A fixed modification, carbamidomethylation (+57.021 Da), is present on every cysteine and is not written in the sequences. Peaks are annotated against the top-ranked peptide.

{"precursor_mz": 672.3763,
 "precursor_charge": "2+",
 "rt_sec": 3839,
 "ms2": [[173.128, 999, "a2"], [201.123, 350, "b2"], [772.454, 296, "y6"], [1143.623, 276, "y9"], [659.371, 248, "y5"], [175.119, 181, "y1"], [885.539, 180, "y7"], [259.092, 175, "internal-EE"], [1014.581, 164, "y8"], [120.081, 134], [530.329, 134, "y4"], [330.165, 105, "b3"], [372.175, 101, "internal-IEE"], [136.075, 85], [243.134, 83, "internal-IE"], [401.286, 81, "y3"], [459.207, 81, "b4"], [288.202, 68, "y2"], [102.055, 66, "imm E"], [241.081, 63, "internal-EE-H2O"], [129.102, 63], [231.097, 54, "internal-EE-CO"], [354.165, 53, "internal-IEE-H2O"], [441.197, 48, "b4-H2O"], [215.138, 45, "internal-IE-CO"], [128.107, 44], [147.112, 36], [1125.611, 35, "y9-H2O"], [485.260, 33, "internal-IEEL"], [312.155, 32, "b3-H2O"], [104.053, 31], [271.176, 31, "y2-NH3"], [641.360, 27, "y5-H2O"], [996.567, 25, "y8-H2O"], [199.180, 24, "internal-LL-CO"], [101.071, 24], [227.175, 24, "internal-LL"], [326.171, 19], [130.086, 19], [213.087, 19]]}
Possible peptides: {"SIEELLEEILR": 0.99}
Modifications: none; Intensity explained: 90%; Neutral mass: 1342.738 Da; Order taken from the database: S1-I2

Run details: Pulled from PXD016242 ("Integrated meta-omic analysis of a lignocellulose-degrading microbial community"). Enzyme used for proteolysis: trypsin. The instrument in this experiment was Q Exactive; ions were fragmented by HCD.